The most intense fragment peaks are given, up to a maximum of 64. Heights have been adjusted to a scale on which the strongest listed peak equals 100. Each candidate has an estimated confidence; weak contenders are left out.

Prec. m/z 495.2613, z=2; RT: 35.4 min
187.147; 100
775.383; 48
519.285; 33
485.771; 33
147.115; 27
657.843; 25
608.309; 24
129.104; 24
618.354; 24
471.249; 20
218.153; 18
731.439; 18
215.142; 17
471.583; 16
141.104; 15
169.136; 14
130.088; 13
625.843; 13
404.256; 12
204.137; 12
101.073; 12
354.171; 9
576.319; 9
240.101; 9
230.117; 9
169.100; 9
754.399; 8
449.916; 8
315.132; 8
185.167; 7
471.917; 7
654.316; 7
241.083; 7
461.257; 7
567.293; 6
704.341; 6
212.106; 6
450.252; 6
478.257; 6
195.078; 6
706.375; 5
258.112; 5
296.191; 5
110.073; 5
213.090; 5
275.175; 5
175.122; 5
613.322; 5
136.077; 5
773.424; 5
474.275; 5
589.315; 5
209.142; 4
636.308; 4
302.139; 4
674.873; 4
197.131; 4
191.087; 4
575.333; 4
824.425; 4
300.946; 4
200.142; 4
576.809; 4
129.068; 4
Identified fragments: 147.12 y1 +K | 275.18 y2 +Q | 461.26 y3 +W | 589.32 y4 +Q | 704.34 y5 +D | 775.38 y6 +A | 215.14 b2 +TI | 129.10 y1-H2O | 130.09 y1-NH3 | 197.13 b2-H2O | 187.15 a2 | 315.13 int(ADQ) | 101.07 imm Q
Best candidate: TIADQWQK [99%]
Modifications: none
Elemental formula: C44H68N12O14
Share of listed intensity explained: 36%
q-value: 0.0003
Order taken from the database: T1-I2

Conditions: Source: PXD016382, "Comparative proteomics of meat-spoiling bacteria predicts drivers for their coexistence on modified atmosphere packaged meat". The sample: material: bacterial cells; medium: meat simulation medium; time: exponential growth phase. Proteins were proteolysed with trypsin. Fragmentation was carried out by HCD, with Q Exactive HF-X as the instrument.